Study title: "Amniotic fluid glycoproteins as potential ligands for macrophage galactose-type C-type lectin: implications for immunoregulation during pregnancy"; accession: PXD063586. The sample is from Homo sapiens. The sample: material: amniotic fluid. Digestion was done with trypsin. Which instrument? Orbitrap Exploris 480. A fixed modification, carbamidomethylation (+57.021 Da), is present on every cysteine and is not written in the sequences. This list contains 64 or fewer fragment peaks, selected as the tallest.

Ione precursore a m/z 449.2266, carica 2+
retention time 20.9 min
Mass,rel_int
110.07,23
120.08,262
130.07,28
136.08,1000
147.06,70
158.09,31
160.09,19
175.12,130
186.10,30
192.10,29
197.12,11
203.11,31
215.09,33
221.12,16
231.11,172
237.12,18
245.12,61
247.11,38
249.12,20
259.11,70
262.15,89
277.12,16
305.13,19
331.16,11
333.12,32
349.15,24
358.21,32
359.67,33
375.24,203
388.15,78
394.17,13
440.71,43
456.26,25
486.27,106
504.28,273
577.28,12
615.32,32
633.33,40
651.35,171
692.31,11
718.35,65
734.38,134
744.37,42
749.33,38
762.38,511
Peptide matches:
- YT(-h2o)FELSR (0.90)
Modifications: dehydration on T2 | Elemental formula: C42H60N10O12 | Precursor error: -0.6 ppm | Protein's organism: Homo sapiens | Precursor neutral mass: 896.439 Da | Stretches of unproven order: S6-R7
Ion assignments: {"y2": 262.15, "y3": 375.24, "y4": 504.28, "y5": 651.35, "y6": 734.38, "b3": 394.17, "y1-NH3": 158.09, "y2-NH3": 245.12, "y3-NH3": 358.21, "y4-H2O": 486.27, "y5-H2O": 633.33, "precursor-NH3++": 440.71, "internal T(-h2o)F": 231.11, "internal FE-CO": 249.12, "internal FE-H2O": 259.11, "internal FE": 277.12, "immonium F": 120.08, "immonium Y": 136.08}